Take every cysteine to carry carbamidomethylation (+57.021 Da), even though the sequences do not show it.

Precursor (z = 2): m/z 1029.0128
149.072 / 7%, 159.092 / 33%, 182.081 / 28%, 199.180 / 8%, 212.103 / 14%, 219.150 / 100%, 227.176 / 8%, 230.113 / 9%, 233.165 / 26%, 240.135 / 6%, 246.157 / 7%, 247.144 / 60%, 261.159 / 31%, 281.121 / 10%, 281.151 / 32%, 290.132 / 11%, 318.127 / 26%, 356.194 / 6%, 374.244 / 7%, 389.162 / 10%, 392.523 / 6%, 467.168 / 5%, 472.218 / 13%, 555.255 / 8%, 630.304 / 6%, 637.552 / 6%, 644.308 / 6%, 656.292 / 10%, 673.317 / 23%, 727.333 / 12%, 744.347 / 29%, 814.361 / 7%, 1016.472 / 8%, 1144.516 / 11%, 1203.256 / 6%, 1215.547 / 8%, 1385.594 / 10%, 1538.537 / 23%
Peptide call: WMAGNLASGGAAGATSLLFVY
Conf.: very likely
Lower-ranked matches: none found
Modifications: none | Elemental formula: C94H141N23O27S | Calculated mass: 2056.0088 Da | Error: +1.1 ppm | Intensity explained: 44% | Bonds covered: 9 of 20 | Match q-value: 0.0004 | Protein match: ADP/ATP translocase (SMACR_08176, A0A8S8ZKH8) | Protein positions: 117-137 | Measured neutral mass: 2056.011 Da | Peptide ends: one end was not made by the enzyme | Order taken from the database: W1-M2, G4-L6, S8-A11, A12-G13, T15-F19
Labelled peaks: 159.09 (immonium W), 182.08 (y1+), 212.10 (GAT-H2O internal), 230.11 (GAT internal), 281.15 (y2+), 290.13 (a2+), 318.13 (b2+), 356.19 (AGNL internal), 374.24 (LLF internal), 389.16 (b3+), 656.29 (b6-NH3+), 673.32 (b6+), 727.33 (b7-NH3+), 744.35 (b7+), 814.36 (b8-NH3+), 1016.47 (b11+), 1144.52 (b13+), 1215.55 (b14+)

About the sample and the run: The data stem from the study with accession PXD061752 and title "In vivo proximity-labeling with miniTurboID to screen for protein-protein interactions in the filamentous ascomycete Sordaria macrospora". Species: Sordaria macrospora. Mycelium grown 3 days in BMM, biotin pulse; lysis, Strep-Tactin affinity capture of biotinylated proteins, SDS-PAGE, in-gel trypsin digestion, C18 StageTips; nanoLC C18 on Q Exactive HF, data-dependent top10 HCD; MaxQuant LFQ. Conditions of this sample: material: mycelium, biotin affinity-enriched proteins; medium: Biomalt maize medium. Proteins were digested with trypsin. The instrument used was Q Exactive HF. Fragment peaks have been charge-reduced to 1+ wherever their charge could be determined.